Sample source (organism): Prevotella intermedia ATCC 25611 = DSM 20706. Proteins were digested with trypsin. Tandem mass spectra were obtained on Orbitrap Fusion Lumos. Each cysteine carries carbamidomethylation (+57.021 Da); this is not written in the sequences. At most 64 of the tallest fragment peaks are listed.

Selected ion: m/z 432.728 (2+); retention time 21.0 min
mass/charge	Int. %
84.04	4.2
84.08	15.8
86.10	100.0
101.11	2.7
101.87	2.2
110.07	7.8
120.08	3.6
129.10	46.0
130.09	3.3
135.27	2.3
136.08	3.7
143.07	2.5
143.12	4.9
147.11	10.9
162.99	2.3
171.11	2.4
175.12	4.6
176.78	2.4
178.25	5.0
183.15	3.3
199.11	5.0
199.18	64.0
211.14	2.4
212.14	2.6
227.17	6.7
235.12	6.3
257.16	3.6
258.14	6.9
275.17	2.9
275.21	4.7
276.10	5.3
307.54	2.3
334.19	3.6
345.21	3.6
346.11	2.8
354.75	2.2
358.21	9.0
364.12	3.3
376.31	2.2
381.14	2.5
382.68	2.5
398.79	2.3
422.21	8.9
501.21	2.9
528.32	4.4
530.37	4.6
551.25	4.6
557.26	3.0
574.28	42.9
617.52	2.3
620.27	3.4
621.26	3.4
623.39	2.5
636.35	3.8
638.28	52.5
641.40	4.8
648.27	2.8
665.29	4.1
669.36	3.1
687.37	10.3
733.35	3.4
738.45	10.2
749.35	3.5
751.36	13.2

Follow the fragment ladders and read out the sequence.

The neutral mass is 863.441 Da for the 2+ precursor at m/z 432.728.

For the y series, read from the C-terminus and start from water plus a proton (19.018):
y1 147.11: +128.09 = K
y2 275.17: +128.06 = Q
y3 422.21: +147.04 = M(+15.99)
y4 551.25: +129.04 = E
y5 638.28: +87.03 = S
y6 751.36: +113.08 = L/I
Intact peptide (MH+) less the final y ion: 113.09 = L/I

The matched peptide reads LLSEM[Oxidation]QK and has a calculated mass of 863.442 Da. Telling L from I takes more than these masses.

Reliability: 99%
Annotation: 84.04 (Imm-E-H2O), 84.08 (Imm-K-NH3), 86.10 (Imm-L/I), 101.11 (Imm-K), 129.10 (y1-H2O), 130.09 (y1-NH3), 147.11 (y1), 199.18 (a2), 227.17 (b2), 257.16 (y2-H2O), 258.14 (y2-NH3), 275.17 (y2), 276.10 (internal M[Oxidation]Q), 346.11 (internal SEM[Oxidation]-H2O), 358.21 (y3-CH4SO), 364.12 (internal SEM[Oxidation]), 422.21 (y3), 551.25 (y4), 574.28 (y5-CH4SO), 620.27 (y5-H2O), 621.26 (y5-NH3), 638.28 (y5), 687.37 (y6-CH4SO), 733.35 (y6-H2O), 751.36 (y6)